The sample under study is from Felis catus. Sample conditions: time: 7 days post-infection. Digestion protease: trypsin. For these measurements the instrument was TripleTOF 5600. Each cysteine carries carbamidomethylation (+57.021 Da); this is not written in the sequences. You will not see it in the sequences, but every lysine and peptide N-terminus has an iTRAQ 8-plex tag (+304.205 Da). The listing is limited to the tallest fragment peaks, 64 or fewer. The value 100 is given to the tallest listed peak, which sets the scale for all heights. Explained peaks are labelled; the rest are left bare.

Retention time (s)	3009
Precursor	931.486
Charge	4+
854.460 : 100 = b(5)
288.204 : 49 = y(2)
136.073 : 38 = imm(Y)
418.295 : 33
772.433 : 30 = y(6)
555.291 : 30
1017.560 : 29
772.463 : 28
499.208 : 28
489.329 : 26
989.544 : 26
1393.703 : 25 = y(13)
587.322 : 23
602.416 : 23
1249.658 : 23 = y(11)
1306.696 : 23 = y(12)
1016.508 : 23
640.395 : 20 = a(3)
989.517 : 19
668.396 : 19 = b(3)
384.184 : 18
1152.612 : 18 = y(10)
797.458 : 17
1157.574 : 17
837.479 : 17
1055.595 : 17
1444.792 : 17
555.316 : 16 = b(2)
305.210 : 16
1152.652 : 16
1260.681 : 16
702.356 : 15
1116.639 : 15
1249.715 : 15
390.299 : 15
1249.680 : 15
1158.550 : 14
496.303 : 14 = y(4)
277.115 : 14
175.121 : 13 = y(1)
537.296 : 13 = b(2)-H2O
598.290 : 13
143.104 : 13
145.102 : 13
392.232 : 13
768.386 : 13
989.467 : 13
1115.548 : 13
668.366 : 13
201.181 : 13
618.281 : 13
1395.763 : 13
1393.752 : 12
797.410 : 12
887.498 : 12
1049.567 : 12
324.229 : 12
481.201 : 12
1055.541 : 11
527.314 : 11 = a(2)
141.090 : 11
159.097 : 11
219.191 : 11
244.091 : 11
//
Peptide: SYIEGYVPSQADVAVFEAVSGPPPADLYHALR (0.90)
Chemical formula: C164[13C]7H256N41[15N]O51
Share of listed intensity explained: 34%
Backbone bonds with an ion: 11 of 31
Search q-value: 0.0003
Order not shown by the fragments: S1-Y2, E4-G5, Y6-V19, P23-D26, L27-Y28, H29-A30